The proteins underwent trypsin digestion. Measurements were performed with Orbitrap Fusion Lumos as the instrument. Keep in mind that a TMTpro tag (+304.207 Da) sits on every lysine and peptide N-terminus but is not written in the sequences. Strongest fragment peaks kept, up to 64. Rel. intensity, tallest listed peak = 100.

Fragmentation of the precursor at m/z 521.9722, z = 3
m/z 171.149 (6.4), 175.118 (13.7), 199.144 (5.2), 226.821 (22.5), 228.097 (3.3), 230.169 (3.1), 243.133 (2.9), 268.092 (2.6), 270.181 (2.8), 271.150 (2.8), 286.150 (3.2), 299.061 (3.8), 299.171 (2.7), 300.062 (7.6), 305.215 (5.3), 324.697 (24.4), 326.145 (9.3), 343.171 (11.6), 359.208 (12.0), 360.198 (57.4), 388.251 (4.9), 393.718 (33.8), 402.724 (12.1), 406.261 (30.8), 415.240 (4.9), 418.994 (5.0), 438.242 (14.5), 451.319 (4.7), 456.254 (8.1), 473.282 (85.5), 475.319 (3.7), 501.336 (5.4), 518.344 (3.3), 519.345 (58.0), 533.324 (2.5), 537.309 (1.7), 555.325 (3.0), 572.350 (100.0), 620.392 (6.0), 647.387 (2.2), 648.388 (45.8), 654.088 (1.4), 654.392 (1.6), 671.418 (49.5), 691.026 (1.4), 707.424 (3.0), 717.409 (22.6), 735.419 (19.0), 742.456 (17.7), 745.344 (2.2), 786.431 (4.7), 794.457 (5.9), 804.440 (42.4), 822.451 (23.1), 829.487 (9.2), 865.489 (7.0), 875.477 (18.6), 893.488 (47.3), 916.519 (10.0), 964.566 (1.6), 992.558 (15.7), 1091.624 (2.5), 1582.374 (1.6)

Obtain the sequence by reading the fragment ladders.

In neutral form, the 3+ precursor at m/z 521.9722 has a mass of 1562.895 Da.

y series | from C-terminus | start H2O + H+ (19.018):
y1 175.118: +156.100 = R
y3 360.198: +185.080 = a gap, perhaps A + N, or G + Q
y4 473.282: +113.084 = L/I
y5 572.350: +99.068 = V
y6 671.418: +99.068 = V
y7 742.456: +71.038 = A
y8 829.487: +87.031 = S
y9 916.519: +87.032 = S
Taking the last y ion from MH+ leaves 647.38 = a gap of unknown composition

b ladder, read from the N-terminal end, beginning with a proton (1.007):
b1 406.261: +405.254 = T with the terminal +304.21
b2 519.345: +113.084 = L/I
b3 648.388: +129.043 = E
b4 735.419: +87.031 = S
b5 822.451: +87.032 = S
b6 893.488: +71.037 = A
b7 992.558: +99.070 = V
b8 1091.624: +99.066 = V

Partial sequence: TLESSAVVL<gap 185.080>R. L = Leu or Ile.

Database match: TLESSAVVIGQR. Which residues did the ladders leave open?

185.080 = GQ (calculated 185.080)
The peptide's calculated mass is 1562.895 Da.

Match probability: 99%
Fragment annotation:
171.149	internal VV-CO
175.118	y(1)
199.144	internal VV
243.133	internal LE
270.181	internal AVV
286.150	y(2)-NH3
299.171	internal IGQ
305.215	cleaved tag
343.171	y(3)-NH3
360.198	y(3)
406.261	b(1)
456.254	y(4)-NH3
473.282	y(4)
501.336	b(2)-H2O
519.345	b(2)
555.325	y(5)-NH3
572.350	y(5)
620.392	a(3)
648.388	b(3)
654.392	y(6)-NH3
671.418	y(6)
707.424	a(4)
717.409	b(4)-H2O
735.419	b(4)
742.456	y(7)
794.457	a(5)
804.440	b(5)-H2O
822.451	b(5)
829.487	y(8)
865.489	a(6)
875.477	b(6)-H2O
893.488	b(6)
916.519	y(9)
964.566	a(7)
992.558	b(7)
1091.624	b(8)